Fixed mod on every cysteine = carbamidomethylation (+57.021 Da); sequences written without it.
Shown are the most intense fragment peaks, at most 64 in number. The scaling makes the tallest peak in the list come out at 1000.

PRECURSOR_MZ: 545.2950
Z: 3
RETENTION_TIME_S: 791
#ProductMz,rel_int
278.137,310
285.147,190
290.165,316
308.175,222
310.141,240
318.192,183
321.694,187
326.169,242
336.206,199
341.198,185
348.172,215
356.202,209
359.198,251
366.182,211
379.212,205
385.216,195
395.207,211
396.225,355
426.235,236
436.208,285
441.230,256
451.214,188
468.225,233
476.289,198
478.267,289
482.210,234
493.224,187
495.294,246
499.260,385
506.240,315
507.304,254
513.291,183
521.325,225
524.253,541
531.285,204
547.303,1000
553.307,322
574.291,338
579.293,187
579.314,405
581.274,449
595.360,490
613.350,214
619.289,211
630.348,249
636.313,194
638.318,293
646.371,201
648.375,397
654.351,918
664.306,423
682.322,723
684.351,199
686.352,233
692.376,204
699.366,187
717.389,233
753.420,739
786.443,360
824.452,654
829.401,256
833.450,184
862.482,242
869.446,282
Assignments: 278.137 (y3) | 553.307 (y5) | 654.351 (y6) | 753.420 (y7) | 824.452 (y8) | 308.175 (b3) | 395.207 (b4) | 524.253 (b5) | 581.274 (b6) | 682.322 (b7) | 441.230 (b9^2) | 547.303 (y11-NH3^2) | 290.165 (b3-H2O) | 506.240 (b5-H2O) | 664.306 (b7-H2O) | 476.289 (int. VTKF) | 478.267 (int. TKFT)
Call: HAVSEGTKAVTKFTSA - high
Chemical formula: C71H116N20O24
Share of listed intensity explained: 41%
Bonds covered: 10 of 15
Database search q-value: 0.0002
Neutral mass: 1632.863 Da
Residues the ladder does not order: H1-V3, K12-F13, T14-A16

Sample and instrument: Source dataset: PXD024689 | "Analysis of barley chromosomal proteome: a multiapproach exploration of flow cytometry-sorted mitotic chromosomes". The sample was sourced from Hordeum vulgare. Experimental condition: strain: Morex. The digest was prepared with trypsin. Run on maXis.